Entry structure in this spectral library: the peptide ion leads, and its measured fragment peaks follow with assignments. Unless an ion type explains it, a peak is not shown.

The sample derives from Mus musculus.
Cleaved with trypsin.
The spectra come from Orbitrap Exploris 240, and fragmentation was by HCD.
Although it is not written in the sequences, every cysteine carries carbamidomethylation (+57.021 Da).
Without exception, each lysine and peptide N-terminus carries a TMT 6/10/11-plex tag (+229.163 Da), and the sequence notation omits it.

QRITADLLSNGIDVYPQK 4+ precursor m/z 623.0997
136.074(616) = immonium Y
143.116(46) = internal-GI-CO
171.110(35) = internal-GI
202.079(38) = internal-SN
226.115(44) = internal-PQ
230.166(160) = tag ion
259.100(41) = internal-SNG
286.135(49) = internal-GID
292.680(44) = y3-NH3 2+
301.193(312) = y3 2+
376.270(408) = y1
457.759(417) = b6 2+
487.300(81) = y2-NH3
504.326(297) = y2
514.300(210) = b7 2+
570.842(260) = b8 2+
571.343(294) = b8 2+ iso1
601.377(999) = y3
605.350(132) = b9-H2O 2+
614.357(124) = b9 2+
662.373(83) = b10-H2O 2+
671.378(155) = b10 2+
671.878(188) = b10 2+ iso1
690.882(50) = b11-H2O 2+
699.886(335) = b11 2+
700.388(452) = b11 2+ iso1
756.431(41) = b12 2+
764.436(137) = y4
805.430(114) = b13-NH3 2+
813.941(341) = b13 2+
897.485(44) = b6-NH3
914.510(142) = b6
1027.592(82) = b7
1112.683(41) = a8
1140.672(54) = b8
1141.679(66) = b8 iso1
Confidence: 99%

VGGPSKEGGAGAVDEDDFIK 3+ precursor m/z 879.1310
120.079(301) = immonium F
230.166(999) = tag ion
301.239(162) = a1
329.234(176) = b1
360.098(64) = internal-DED
376.270(550) = y1
386.254(73) = b2
443.274(111) = b3
489.353(186) = y2
492.808(97) = b6 2+
557.328(206) = b7 2+
599.364(57) = internal-GPSK
614.348(189) = b9 2+
636.417(588) = y3
649.867(92) = b10 2+
678.377(302) = b11 2+
713.894(515) = b12 2+
751.443(278) = y4
763.428(133) = b13 2+
820.940(263) = b14 2+
866.467(213) = y5
873.130(113) = precursor-H2O 3+
885.460(69) = b15 2+
942.972(200) = b16 2+
977.501(87) = y6-H2O
991.479(58) = b17-H2O 2+
995.505(306) = y6
1000.486(525) = b17 2+
1074.022(126) = b18 2+
1110.532(270) = y7
1154.080(199) = y19 2+
1209.602(86) = y8
1280.639(70) = y9
1337.664(97) = y10
1522.736(108) = y13
Confidence: 99%

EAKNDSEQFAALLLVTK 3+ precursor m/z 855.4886
120.079(76) = immonium F
199.177(47) = internal-LL-CO
227.172(60) = internal-LL
230.166(387) = tag ion
298.208(47) = internal-ALL
331.212(49) = a1
359.208(61) = b1
369.244(40) = internal-AALL
376.270(369) = y1
477.316(701) = y2
508.785(622) = b5 2+
552.301(67) = b6 2+
576.383(644) = y3
616.820(361) = b7 2+
680.848(997) = b8 2+
689.464(680) = y4
745.871(45) = b9-NH3 2+
754.381(815) = b9 2+
781.391(82) = b10-NH3 2+
789.898(999) = b10 2+
802.546(421) = y5
816.905(75) = b11-NH3 2+
825.416(948) = b11 2+
881.957(253) = b12 2+
915.629(221) = y6
938.499(45) = b13 2+
986.665(150) = y7
1016.564(68) = b5
1057.702(103) = y8
1232.634(84) = b7
1360.682(49) = b8
1649.825(49) = b11
Confidence: 99%

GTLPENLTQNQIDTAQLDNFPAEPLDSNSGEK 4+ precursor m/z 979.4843
120.079(274) = immonium F
141.100(173) = internal-PA-CO
169.095(311) = internal-PA
183.146(216) = internal-LP-CO
200.100(92) = internal-AQ
211.141(64) = internal-LP
217.078(68) = internal-DT
227.100(65) = internal-PE
229.115(62) = internal-ID
230.074(78) = internal-DN
230.110(85) = internal-TQ
230.167(247) = tag ion
243.105(188) = internal-QN
298.135(368) = internal-PAE
326.166(173) = internal-PLD
341.140(133) = internal-PEN
357.172(63) = internal-ENL
376.270(404) = y1
388.233(186) = b2
413.196(64) = internal-PLDS
473.321(170) = a3
501.316(999) = b3
505.311(135) = y2
562.331(432) = y3
588.300(211) = y9 2+
649.364(424) = y4
727.407(453) = b5
736.864(97) = y12 2+
763.402(224) = y5
813.454(77) = a6
833.407(80) = y6-NH3
841.447(827) = b6
850.433(535) = y6
926.537(150) = a7
948.439(77) = y7-NH3
954.530(483) = b7
965.458(395) = y7
1037.567(132) = b8-H2O
1055.576(342) = b8
1078.541(119) = y8
1157.578(103) = y9-H2O
1158.571(111) = y9-NH3
1175.590(913) = y9
1183.632(217) = b9
1297.672(111) = b10
1304.627(74) = y10
1375.670(64) = y11
1425.732(103) = b11
1426.731(106) = b11 iso1
1472.718(276) = y12
Confidence: 99%